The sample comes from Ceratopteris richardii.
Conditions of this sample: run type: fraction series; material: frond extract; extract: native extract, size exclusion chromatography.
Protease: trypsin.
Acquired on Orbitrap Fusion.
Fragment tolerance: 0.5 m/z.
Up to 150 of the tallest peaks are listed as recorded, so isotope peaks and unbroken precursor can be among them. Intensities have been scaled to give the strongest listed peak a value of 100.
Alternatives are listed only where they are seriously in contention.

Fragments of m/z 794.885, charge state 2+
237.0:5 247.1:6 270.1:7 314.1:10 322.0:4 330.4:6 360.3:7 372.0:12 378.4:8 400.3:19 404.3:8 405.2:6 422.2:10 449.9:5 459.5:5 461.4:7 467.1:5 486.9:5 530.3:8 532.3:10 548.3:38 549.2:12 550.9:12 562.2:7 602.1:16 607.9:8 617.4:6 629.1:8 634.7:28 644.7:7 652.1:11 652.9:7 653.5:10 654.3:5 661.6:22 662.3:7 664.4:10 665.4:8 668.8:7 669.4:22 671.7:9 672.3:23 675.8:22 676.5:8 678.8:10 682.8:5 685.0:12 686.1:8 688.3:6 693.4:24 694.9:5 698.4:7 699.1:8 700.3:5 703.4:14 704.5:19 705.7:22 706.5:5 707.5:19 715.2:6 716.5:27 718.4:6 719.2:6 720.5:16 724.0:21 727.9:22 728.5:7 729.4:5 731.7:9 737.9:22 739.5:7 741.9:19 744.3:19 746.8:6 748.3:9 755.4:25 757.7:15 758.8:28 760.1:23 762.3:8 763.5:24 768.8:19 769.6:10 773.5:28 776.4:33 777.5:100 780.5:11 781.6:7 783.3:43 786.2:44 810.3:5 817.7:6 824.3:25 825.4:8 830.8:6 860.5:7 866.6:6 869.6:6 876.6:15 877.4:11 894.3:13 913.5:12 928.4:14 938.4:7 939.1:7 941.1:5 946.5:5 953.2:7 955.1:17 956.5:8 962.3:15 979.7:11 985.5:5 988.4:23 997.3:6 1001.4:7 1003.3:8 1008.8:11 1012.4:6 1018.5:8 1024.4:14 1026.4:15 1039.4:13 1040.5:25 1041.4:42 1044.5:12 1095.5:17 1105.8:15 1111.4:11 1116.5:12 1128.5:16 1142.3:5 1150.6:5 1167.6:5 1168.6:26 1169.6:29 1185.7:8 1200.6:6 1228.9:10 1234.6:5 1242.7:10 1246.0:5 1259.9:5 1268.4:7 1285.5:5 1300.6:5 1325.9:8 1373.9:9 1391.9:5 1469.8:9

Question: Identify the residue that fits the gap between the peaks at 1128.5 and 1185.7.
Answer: The step is 57.2; glycine (G) has residue mass 57.0 and matches it.

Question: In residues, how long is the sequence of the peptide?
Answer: 15 amino acid residues.

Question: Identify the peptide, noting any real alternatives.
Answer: GYTVETNYISGGATR
Probability: 99%

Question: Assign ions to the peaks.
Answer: y4 404.3 | y5 461.4 | b5-H2O 532.3 | y6 548.3 | y6 M+1 549.2 | y7 661.6 | y13(2+) 685.0 | b7-NH3 748.3 | parent-H2O(2+) 786.2 | y8 824.3 | y8 M+1 825.4 | b8 928.4 | y9 938.4 | y10 1039.4 | b9 1041.4 | b10 1128.5 | y11-H2O 1150.6 | b11-H2O 1167.6 | y11 1168.6 | b11 1185.7 | b12 1242.7

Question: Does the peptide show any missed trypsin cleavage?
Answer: None.

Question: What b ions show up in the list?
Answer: b8, b9, b10, b11 and b12.

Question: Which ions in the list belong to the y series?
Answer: y4, y5, y6, y7, y8, y9, y10, y11 and y13.